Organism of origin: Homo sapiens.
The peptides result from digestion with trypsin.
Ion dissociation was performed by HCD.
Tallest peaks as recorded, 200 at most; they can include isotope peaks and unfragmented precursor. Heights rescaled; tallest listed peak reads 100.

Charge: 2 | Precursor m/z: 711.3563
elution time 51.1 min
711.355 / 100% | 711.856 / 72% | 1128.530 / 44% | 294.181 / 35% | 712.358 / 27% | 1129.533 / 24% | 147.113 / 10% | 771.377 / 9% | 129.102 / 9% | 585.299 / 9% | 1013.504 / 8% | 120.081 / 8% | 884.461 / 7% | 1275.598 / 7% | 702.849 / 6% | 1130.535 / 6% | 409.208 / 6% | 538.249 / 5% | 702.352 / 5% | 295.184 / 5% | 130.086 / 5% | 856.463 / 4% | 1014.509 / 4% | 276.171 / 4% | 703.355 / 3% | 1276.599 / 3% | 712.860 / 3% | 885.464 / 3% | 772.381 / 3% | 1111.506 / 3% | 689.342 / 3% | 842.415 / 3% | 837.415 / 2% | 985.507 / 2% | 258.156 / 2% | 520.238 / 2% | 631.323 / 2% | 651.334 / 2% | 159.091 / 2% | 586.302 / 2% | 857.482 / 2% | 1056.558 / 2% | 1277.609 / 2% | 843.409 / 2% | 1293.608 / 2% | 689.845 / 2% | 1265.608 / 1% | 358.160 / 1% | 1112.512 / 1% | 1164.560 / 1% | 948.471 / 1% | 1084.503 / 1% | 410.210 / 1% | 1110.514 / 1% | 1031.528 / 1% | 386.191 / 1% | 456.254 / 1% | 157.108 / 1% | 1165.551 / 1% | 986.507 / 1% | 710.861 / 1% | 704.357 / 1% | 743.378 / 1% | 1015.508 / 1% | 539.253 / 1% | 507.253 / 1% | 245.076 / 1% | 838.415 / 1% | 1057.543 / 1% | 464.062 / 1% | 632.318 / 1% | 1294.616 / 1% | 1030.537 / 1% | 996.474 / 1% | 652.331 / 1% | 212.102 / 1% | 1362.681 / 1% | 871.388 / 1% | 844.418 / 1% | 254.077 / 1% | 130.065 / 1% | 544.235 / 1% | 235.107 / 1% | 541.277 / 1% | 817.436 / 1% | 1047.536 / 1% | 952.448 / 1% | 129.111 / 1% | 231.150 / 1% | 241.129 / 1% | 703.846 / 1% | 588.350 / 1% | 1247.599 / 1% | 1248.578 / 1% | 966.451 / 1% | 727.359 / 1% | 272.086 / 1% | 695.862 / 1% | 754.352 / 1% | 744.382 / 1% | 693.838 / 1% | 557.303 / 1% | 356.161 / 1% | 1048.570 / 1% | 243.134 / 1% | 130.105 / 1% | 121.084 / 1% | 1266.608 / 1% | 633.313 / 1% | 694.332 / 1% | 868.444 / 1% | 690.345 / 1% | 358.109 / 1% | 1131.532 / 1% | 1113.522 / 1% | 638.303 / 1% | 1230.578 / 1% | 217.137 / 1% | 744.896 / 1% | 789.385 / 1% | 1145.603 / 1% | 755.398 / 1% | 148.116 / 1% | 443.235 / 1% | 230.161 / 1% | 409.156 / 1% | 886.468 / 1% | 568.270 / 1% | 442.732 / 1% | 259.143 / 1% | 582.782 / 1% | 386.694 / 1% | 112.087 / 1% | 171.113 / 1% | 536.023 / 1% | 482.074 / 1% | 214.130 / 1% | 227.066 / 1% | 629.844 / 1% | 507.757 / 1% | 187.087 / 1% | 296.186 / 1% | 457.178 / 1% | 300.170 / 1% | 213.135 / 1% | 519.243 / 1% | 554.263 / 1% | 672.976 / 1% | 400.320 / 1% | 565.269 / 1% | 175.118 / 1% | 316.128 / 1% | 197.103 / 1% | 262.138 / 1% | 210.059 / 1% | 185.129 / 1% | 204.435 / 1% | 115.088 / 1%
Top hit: RTPTEWIQ[Deamidated]DFK
Match confidence: firm
Could also be: none close
Formula: C65H96N16O20
Calculated mass: 1420.6987 Da
Matched intensity: 91%
Source protein: Acyl-coenzyme A thioesterase THEM4 (THEM4, Q5T1C6)
Species: Homo sapiens
Order taken from the database: P3-T4
Peak assignments: precursor 2+ = 711.355, precursor 2+ isotope = 711.856, b9 = 1128.530, y2 = 294.181, precursor 2+ 2nd isotope = 712.358, b9 isotope = 1129.533, y1 = 147.113, b6 = 771.377, y1-H2O = 129.102, b5 = 585.299, b8 = 1013.504, F immonium = 120.081, b7 = 884.461, b10 = 1275.598, precursor-NH3 2+ = 702.849, b9 2nd isotope = 1130.535, y3 = 409.208, y4 = 538.249, precursor-H2O 2+ = 702.352, y2 isotope = 295.184, y1-NH3 = 130.086, a7 = 856.463, b8 isotope = 1014.509, y2-H2O = 276.171, precursor-NH3 2+ isotope = 703.355, b10 isotope = 1276.599, precursor 2+ 3rd isotope = 712.860, b7 isotope = 885.464, b6 isotope = 772.381, b9-NH3 = 1111.506, y6 = 837.415, a8 = 985.507, b2 = 258.156, y4-H2O = 520.238, y5 = 651.334, W immonium = 159.091, b5 isotope = 586.302, b10 2nd isotope = 1277.609, y10 = 1265.608, internal IQ[Deamidated]D = 358.160, b9-NH3 isotope = 1112.512, y9 = 1164.560, y3 isotope = 410.210, b9-H2O = 1110.514, b6 2+ = 386.191, b4 = 456.254, a8 isotope = 986.507, a6 = 743.378, b8 2nd isotope = 1015.508, y4 isotope = 539.253, b8 2+ = 507.253, internal Q[Deamidated]D = 245.076, y6 isotope = 838.415, b8-NH3 = 996.474, internal WIQ[Deamidated]D = 544.235, a1 = 129.111, b2-NH3 = 241.129, y10-H2O = 1247.599, y10-NH3 = 1248.578, y7 = 966.451, b6-NH3 = 754.352, a6 isotope = 744.382, a5 = 557.303, internal IQ[Deamidated] = 243.134, F immonium isotope = 121.084, y10 isotope = 1266.608, b9 3rd isotope = 1131.532, b9-NH3 2nd isotope = 1113.522, b10 2+ = 638.303, y1 isotope = 148.116, b7 2+ isotope = 443.235, a2 = 230.161, b7 2nd isotope = 886.468, b5-NH3 = 568.270, b7 2+ = 442.732, y9 2+ = 582.782, b6 2+ isotope = 386.694, R-NH3 immonium = 112.087, b8 2+ isotope = 507.757, y2 2nd isotope = 296.186, internal WI = 300.170, internal EW = 316.128